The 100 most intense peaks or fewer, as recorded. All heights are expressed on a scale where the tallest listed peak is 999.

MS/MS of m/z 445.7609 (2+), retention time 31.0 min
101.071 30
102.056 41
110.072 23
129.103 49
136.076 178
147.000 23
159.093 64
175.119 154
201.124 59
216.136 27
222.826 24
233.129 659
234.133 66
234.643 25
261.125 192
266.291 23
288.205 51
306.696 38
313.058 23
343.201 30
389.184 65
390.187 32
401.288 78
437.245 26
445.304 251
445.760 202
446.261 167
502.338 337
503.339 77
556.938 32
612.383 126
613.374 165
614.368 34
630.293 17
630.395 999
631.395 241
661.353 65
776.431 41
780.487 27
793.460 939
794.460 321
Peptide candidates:
#1 PYQTLIR [99%]
Modifications: none; Precursor error: +5.7 ppm; Matched intensity: 87%; Backbone bonds with an ion: 6 of 6; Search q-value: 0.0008; Source protein: Uncharacterized protein (GFC01_09490, A0A6N7ISK4); Residues: 86-92; Termini: one end was not made by the enzyme; Order not fixed by the main ion series: none
Matched peaks: y1 +R = 175.119, y2 +I = 288.205, y3 +L = 401.288, y4 +T = 502.338, y5 +Q = 630.395, y6 +Y = 793.460, b2 +PY = 261.125, b3 +Q = 389.184, y5-H2O = 612.383, y5-NH3 = 613.374, y5-H2O++ = 306.696, y6-NH3 = 776.431, a2 = 233.129, precursor-NH3++ = 437.245, precursor++ = 445.760, internal QTL = 343.201, Q immonium = 101.071, Y immonium = 136.076, a2 iso1 = 234.133, b3 iso1 = 390.187, precursor++ iso1 = 446.261, y4 iso1 = 503.339, y5 iso1 = 631.395, y6 iso1 = 794.460

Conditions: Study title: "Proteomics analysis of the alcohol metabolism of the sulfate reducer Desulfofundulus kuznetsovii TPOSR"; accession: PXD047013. The sample was taken from Desulfofundulus sp. TPOSR. Experimental condition: strain: TPOSR (DSM 110707); genome: GCF_011393055.1; material: cells; treatment: lactate (20 mM) as electron donor; time: mid-exponential phase. The digesting enzyme was trypsin. Peptides were fragmented with HCD and the spectra were recorded on Orbitrap Exploris 480.